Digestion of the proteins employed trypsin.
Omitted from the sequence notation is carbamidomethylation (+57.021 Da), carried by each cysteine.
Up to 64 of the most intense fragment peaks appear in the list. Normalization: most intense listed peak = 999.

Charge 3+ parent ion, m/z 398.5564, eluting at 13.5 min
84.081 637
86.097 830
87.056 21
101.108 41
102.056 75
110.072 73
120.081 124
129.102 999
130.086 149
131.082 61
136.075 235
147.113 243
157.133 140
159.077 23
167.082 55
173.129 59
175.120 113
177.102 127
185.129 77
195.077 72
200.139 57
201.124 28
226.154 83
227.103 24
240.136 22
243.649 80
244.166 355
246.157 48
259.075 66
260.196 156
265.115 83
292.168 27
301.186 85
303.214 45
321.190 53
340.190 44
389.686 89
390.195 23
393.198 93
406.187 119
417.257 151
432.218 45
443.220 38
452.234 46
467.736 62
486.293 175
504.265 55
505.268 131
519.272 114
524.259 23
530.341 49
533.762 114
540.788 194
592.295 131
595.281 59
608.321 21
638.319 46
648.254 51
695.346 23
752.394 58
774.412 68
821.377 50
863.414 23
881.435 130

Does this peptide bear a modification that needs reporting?
None.

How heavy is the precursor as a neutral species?
1192.647 Da, found by subtracting 1.00728 from the m/z and multiplying the difference by 3.

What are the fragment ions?
147.113: y1 +K
260.196: y2 +L
486.293: y4 +PE
243.649: y4(2+)
752.394: y6 +EH
881.435: y7 +E
505.268: y8(2+) +K
540.788: y9(2+) +A
185.129: b2 +IA
467.736: b8(2+)
129.102: y1-18
130.086: y1-17
432.218: y7-18(2+)
157.133: a2
84.081: K-17 immonium
86.097: L/I immonium
101.108: K immonium
102.056: E immonium
110.072: H immonium

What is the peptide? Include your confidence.
IAKEEHPELK (high)

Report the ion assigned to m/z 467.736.
That peak, m/z 467.736, is b8(2+): the first 8 residues (IAKEEHPE), charge 2+.